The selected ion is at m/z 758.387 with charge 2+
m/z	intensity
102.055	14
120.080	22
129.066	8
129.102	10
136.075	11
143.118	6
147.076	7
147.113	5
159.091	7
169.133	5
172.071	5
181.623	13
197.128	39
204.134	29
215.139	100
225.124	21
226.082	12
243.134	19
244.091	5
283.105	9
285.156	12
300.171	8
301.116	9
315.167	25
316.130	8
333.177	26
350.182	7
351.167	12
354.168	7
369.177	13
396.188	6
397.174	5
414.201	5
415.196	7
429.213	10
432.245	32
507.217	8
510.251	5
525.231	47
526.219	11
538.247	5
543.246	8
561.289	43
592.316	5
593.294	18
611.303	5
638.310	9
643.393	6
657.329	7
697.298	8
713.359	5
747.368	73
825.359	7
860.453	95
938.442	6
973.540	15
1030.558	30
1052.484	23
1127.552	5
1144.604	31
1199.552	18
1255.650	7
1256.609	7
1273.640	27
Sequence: EIENGILWEVEGK (very strong, 99%)
Calculated mass: 1514.7617 Da
Share of listed intensity explained: 73%
Bonds covered: 11 of 12
Order not shown by the fragments: E1-I2
Identified fragments:
102.055	14	a1
120.080	22	?
129.066	8	?
129.102	10	y1-H2O
136.075	11	?
143.118	6	?
147.076	7	?
147.113	5	y1
159.091	7	imm. W
169.133	5	?
172.071	5	internal NG
181.623	13	?
197.128	39	?
204.134	29	y2
215.139	100	a2
225.124	21	b2-H2O
226.082	12	internal EN-H2O
243.134	19	b2
244.091	5	internal EN
283.105	9	internal ENG-H2O
285.156	12	internal NGI
300.171	8	internal LW
301.116	9	internal ENG
315.167	25	y3-H2O
316.130	8	internal WE
333.177	26	y3
350.182	7	?
351.167	12	?
354.168	7	b3-H2O
369.177	13	?
396.188	6	?
397.174	5	?
414.201	5	internal IENG
415.196	7	internal WEV
429.213	10	internal LWE
432.245	32	y4
507.217	8	?
510.251	5	?
525.231	47	b5-H2O
526.219	11	b5-NH3
538.247	5	?
543.246	8	b5
561.289	43	y5
592.316	5	?
593.294	18	?
611.303	5	?
638.310	9	b6-H2O
643.393	6	?
657.329	7	?
697.298	8	?
713.359	5	?
747.368	73	y6
825.359	7	?
860.453	95	y7
938.442	6	?
973.540	15	y8
1030.558	30	y9
1052.484	23	?
1127.552	5	?
1144.604	31	y10
1199.552	18	?
1255.650	7	?
1256.609	7	y11-NH3
1273.640	27	y11

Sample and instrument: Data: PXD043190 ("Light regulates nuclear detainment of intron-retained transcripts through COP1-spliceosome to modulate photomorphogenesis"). Organism(s): Arabidopsis thaliana. The enzyme used for digestion was trypsin. Acquisition details: instrument Orbitrap Fusion, fragmentation HCD.